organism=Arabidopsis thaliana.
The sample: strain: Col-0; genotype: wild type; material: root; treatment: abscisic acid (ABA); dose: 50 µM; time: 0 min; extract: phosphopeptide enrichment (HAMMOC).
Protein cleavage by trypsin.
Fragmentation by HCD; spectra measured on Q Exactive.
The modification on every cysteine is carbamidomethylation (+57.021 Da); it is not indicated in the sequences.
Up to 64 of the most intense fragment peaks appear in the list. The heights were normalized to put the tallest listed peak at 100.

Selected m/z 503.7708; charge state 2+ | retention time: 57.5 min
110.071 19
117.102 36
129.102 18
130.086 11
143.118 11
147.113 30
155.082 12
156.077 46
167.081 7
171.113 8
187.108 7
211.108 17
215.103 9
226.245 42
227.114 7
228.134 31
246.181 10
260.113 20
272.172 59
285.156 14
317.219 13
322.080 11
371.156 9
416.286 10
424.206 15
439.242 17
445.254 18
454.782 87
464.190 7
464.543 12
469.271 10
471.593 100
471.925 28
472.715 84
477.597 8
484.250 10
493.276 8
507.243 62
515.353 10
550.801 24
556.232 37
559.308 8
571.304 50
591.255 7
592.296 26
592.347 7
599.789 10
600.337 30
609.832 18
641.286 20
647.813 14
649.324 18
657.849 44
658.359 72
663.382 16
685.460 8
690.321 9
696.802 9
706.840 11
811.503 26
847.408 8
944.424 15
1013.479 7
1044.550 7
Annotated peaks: y1 +K (147.113), y2 +V (246.181), y3 +A (317.219), y4 +V (416.286), y5 +V (515.353), y7 +GI (685.460), b2 +PG (155.082), b3 +S[Phospho] (322.080), b6 +GIV (591.255), b7 +V (690.321), y1-H2O (129.102), y1-NH3 (130.086), y9-H3PO4 (811.503), b6-H3PO4 (493.276), b7-H3PO4 (592.347), b8-H3PO4 (663.382), precursor-H3PO4++ (454.782)
Putative peptide: PGS[Phospho]GIVVAVK
Reliability: 0.99
Mods: phosphorylation on S3; Formula: C42H76N11O15P; Calculated monoisotopic mass: 1005.5260 Da; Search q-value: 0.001; Order not fixed by the main ion series: P1-G2, G4-I5